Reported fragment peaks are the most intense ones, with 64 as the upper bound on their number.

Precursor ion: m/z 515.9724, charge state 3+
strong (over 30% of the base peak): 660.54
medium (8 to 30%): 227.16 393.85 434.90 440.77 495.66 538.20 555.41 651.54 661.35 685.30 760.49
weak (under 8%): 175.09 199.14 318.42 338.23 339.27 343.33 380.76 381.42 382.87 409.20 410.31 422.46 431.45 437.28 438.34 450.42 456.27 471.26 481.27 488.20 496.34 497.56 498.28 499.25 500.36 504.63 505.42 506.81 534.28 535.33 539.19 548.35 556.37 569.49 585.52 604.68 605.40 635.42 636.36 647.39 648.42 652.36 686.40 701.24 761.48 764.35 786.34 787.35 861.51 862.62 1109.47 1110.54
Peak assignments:
338.23: y2
409.20: y3
538.20: y4
685.30: y5
343.33: y5++
786.34: y6
393.85: y6++
450.42: y7++
506.81: y8++
1109.47: y9
555.41: y9++
660.54: y11++
227.16: b2
437.28: b4
534.28: b5
647.39: b6
760.49: b7
380.76: b7++
861.51: b8
431.45: b8++
569.49: b10++
651.54: y11-H2O++
495.66: b9-H2O++
199.14: a2
410.31: y3 isotope
438.34: b4 isotope
535.33: b5 isotope
539.19: y4 isotope
648.42: b6 isotope
761.48: b7 isotope
787.35: y6 isotope
862.62: b8 isotope
1110.54: y9 isotope
Candidates, best first:
1. LLPIPLITFEAYR (0.99)
Modified residues: none
Theoretical neutral mass: 1544.8967 Da
Precursor error: -0.8 ppm
Explained intensity: 76%
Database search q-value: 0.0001

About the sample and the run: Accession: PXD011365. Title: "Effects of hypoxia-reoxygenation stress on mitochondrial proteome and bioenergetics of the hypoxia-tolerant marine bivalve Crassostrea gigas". Sampled organism(s): Magallana gigas. Sample details: material: gill mitochondria; extract: phosphoprotein-enriched mitochondrial proteins. The protease used was trypsin. Fragmented by CID. MS2 resolution: low (0.5 m/z tolerance).